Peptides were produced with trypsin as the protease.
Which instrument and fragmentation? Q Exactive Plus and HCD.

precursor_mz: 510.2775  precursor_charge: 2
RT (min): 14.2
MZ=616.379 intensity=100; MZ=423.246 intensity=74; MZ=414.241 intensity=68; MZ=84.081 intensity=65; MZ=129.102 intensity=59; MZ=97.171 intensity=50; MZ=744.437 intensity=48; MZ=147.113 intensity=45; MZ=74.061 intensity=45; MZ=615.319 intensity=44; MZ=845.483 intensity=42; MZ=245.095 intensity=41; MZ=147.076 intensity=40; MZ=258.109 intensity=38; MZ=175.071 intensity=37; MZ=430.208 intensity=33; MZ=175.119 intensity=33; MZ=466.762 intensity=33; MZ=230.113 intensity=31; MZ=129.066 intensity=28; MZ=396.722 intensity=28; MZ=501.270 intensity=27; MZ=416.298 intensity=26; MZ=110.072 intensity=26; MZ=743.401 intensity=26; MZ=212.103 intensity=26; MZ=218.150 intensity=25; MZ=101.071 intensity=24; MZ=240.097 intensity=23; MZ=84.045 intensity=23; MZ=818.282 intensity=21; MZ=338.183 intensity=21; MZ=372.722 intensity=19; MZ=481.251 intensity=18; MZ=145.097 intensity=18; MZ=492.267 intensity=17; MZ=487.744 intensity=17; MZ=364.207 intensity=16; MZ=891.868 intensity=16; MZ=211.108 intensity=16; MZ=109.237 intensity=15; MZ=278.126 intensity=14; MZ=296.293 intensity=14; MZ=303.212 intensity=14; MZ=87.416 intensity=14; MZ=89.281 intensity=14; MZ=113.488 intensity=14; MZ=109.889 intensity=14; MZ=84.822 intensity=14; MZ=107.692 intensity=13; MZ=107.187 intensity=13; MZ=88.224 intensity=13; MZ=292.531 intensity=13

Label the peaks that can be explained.
74.061 imm(T), 84.045 imm(E-H2O), 84.081 imm(K-NH3), 101.071 imm(Q), 129.102 y1-H2O+, 147.076 a2+, 147.113 y1+, 175.071 b2+, 212.103 internal TQ-H2O, 230.113 internal TQ, 258.109 b3-H2O+, 303.212 y2+, 364.207 y6-NH3++, 372.722 y6++, 414.241 y7-H2O++, 416.298 y3+, 423.246 y7++, 466.762 y8++, 501.270 precursor-H2O++, 616.379 y5+, 744.437 y6+, 845.483 y7+

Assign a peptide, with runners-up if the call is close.
SSTQAEIRK (almost certain)